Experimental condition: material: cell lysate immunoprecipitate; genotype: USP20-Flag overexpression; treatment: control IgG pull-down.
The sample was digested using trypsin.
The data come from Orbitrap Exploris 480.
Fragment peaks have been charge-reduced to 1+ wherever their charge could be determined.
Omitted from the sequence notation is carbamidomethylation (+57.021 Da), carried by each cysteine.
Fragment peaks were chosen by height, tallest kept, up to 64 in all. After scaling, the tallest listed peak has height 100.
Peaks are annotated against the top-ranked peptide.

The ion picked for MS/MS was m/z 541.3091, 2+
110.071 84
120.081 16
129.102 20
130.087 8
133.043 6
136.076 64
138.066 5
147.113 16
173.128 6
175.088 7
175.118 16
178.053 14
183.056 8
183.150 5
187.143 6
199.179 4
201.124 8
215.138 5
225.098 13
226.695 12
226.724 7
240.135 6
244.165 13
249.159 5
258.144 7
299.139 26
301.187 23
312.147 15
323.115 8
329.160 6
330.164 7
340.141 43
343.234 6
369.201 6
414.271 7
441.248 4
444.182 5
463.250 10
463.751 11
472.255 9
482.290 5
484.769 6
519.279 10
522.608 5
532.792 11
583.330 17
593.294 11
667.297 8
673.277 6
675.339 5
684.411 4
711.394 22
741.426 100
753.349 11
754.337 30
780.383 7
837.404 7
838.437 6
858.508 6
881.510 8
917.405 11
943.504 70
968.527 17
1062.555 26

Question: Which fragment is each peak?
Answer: [(110.071, "immonium H"), (173.128, "a2+"), (175.118, "y1+"), (201.124, "b2+"), (240.135, "b3-H2O+"), (258.144, "b3+"), (369.201, "y3+"), (441.248, "y8++"), (482.290, "y4+"), (484.769, "y9++"), (532.792, "precursor-NH3++"), (583.330, "y5+"), (711.394, "y6+"), (881.510, "y8+"), (968.527, "y9+")]

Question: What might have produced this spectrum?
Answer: ISGIQTIGHR
Match confidence: secure
Not ruled out: none